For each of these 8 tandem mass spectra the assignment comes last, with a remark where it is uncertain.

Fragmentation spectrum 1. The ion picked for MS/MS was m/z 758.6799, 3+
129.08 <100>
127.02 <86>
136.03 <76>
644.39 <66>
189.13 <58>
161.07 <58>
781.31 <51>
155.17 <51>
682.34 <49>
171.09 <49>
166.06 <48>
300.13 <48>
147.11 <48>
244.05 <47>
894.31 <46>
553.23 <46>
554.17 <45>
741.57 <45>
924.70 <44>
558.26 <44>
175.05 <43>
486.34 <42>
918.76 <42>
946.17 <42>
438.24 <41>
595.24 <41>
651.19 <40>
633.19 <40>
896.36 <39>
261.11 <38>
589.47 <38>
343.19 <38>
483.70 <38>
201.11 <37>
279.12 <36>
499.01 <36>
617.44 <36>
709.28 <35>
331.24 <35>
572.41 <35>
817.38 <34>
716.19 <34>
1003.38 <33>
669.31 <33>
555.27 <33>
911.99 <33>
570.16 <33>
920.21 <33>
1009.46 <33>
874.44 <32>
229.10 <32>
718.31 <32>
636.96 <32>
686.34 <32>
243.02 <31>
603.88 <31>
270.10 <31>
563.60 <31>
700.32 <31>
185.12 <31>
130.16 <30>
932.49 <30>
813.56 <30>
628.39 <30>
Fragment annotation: y1 at 147.11; a2 at 185.12; y2 at 244.05; b3 at 270.10; b11++ at 589.47; y5 at 595.24; y6-H3PO4 at 644.39; y11++ at 682.34; y15++ at 896.36; y17++ at 1003.38
Candidates:
1. LVGLTSLRAVS[+79.9663]TS[+79.9663]SM[+15.9949]GT[+79.9663]LPK	speculative, 15%
2. LVGLTSLRAVS[+79.9663]TSS[+79.9663]M[+15.9949]GT[+79.9663]LPK	speculative, 15%
3. LVGLTSLRAVS[+79.9663]T[+79.9663]SSM[+15.9949]GT[+79.9663]LPK	speculative, 10%
4. LVGLTSLRAVST[+79.9663]S[+79.9663]SM[+15.9949]GT[+79.9663]LPK	speculative, 5%
5. another sequence or form	tentative, 55%

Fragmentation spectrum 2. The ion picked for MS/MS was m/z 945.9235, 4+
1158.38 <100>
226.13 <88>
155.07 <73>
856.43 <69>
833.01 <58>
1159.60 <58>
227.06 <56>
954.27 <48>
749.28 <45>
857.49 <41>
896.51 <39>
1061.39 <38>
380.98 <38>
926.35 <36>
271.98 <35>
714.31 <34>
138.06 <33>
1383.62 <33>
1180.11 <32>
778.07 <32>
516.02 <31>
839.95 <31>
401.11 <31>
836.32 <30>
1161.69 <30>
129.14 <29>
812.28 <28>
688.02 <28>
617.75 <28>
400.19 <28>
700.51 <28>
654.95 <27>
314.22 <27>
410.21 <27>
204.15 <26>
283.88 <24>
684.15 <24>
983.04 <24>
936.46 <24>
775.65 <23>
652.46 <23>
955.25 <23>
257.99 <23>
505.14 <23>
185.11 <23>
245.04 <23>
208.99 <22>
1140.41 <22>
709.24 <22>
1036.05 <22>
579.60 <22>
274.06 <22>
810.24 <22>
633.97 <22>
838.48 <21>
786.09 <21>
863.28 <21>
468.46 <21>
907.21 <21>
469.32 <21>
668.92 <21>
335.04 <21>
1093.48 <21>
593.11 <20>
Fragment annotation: none made
Candidates: none found

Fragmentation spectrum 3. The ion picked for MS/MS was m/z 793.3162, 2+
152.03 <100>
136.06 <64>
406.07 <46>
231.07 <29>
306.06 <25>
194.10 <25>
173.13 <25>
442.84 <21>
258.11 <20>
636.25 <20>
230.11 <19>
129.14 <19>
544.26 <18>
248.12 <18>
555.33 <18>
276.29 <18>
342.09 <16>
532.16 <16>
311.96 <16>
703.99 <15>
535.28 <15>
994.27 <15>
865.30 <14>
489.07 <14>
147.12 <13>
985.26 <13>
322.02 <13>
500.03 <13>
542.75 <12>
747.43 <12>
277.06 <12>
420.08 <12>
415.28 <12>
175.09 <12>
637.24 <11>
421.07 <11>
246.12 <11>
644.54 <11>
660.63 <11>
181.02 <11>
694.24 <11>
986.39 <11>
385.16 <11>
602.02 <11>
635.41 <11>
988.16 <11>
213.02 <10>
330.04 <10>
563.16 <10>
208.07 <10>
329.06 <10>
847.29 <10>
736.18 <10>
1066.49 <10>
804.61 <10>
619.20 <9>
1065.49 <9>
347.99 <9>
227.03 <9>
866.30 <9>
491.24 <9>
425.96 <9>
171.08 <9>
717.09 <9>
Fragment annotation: y1-H2O at 129.14; y1 at 147.12; a2 at 248.12; b2-H2O or y2-H2O at 258.11; y2 or b2 at 276.29; b3-NH3 at 406.07; y10-H3PO4 at 1065.49
Candidates:
1. QFM[+15.9949]AETQFS[+79.9663]SGEK	fair, 70%
2. QFM[+15.9949]AETQFSS[+79.9663]GEK	speculative, 25%
Organism: Mus musculus

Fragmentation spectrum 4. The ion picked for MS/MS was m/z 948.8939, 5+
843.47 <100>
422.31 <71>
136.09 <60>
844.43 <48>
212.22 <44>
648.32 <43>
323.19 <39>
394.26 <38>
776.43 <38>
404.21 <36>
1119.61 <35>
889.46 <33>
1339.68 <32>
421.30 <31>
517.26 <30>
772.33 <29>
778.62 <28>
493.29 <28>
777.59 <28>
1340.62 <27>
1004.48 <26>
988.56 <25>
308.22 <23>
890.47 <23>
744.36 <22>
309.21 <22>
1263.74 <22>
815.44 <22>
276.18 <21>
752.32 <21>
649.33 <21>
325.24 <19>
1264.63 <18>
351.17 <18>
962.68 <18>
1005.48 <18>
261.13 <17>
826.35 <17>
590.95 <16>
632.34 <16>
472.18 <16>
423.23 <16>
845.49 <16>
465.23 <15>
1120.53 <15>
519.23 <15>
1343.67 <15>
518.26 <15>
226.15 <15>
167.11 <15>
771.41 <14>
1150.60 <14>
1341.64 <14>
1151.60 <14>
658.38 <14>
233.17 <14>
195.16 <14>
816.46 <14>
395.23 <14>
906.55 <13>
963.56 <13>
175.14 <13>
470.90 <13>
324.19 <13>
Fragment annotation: none made
Candidates: none found

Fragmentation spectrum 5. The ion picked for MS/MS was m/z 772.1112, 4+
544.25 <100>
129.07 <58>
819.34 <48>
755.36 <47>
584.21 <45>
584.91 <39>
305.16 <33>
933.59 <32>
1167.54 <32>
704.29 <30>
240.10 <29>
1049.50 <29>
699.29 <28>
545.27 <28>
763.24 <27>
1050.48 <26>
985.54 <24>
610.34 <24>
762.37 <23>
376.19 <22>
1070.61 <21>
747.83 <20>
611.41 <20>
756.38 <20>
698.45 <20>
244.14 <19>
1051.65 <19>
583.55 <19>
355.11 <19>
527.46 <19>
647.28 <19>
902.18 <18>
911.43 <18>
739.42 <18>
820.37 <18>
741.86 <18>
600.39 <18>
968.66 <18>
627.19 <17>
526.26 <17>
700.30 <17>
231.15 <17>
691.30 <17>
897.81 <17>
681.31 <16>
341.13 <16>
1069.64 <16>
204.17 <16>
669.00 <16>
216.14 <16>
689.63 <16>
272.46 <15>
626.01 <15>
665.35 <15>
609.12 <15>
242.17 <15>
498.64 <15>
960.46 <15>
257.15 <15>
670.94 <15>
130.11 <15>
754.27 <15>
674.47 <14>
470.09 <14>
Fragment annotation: none made
Candidates: not identified

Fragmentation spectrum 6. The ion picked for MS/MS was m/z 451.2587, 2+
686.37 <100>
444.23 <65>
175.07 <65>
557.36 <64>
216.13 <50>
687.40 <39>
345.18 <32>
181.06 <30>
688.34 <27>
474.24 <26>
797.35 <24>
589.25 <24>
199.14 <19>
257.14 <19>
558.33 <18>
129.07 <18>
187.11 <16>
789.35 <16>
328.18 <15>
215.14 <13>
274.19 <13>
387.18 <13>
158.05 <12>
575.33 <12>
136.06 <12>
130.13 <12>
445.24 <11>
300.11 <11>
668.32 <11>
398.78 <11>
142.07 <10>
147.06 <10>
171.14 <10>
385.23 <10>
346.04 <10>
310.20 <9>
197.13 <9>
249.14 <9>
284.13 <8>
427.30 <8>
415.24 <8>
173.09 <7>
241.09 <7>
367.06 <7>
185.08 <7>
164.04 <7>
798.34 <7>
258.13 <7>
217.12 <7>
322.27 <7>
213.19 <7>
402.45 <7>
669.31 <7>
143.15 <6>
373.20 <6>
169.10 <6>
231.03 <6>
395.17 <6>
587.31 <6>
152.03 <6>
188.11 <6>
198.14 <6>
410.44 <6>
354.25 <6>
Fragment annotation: none made
Candidates: no reliable match

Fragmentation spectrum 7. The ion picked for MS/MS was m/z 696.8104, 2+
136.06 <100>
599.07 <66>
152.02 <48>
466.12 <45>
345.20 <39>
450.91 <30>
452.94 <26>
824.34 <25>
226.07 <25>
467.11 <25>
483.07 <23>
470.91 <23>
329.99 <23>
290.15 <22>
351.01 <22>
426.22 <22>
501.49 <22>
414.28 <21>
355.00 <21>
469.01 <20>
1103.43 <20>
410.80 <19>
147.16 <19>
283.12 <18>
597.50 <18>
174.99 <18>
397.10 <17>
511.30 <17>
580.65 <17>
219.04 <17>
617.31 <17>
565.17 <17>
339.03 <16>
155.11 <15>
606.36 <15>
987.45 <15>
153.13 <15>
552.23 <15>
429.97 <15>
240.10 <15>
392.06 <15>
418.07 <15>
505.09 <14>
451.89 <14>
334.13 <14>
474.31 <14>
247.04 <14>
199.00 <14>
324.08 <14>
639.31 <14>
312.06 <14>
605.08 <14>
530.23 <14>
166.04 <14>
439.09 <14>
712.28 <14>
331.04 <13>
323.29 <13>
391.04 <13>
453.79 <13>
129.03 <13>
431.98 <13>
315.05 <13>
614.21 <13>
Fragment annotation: y1-H2O at 129.03; imm(Y) at 136.06; y1 at 147.16; b3 at 290.15; y3 at 345.20; y4-H3PO4 at 414.28; y8++ at 470.91; y9++ at 552.23; y5 at 599.07; y6-H3PO4 at 614.21; y6 at 712.28; y9 at 1103.43
Candidates:
1. AAM[+15.9949]YDIISS[+79.9663]PTK	fair, 80%
2. AAM[+15.9949]YDIIS[+79.9663]SPTK	speculative, 20%
Organism: Mus musculus

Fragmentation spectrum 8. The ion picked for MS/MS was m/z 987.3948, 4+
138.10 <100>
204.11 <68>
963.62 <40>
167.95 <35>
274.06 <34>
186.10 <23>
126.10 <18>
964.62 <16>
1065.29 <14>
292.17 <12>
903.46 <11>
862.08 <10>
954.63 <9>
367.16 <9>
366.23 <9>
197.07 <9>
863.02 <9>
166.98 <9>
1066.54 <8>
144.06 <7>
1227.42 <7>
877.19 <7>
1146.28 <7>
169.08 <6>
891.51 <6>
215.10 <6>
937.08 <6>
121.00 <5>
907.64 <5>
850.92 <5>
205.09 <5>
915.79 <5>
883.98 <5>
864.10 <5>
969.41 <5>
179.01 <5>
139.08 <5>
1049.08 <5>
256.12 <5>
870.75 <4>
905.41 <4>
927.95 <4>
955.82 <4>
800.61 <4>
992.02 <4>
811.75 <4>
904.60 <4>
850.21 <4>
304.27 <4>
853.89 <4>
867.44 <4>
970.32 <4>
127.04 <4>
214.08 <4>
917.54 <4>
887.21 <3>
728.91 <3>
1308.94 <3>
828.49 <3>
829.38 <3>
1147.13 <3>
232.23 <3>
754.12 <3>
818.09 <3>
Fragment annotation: none made
Candidates: none found

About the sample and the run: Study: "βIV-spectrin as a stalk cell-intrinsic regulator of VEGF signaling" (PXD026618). The sample was obtained from Mus musculus. The data come from Orbitrap Fusion Lumos. MS2 resolution: low (0.5 m/z tolerance).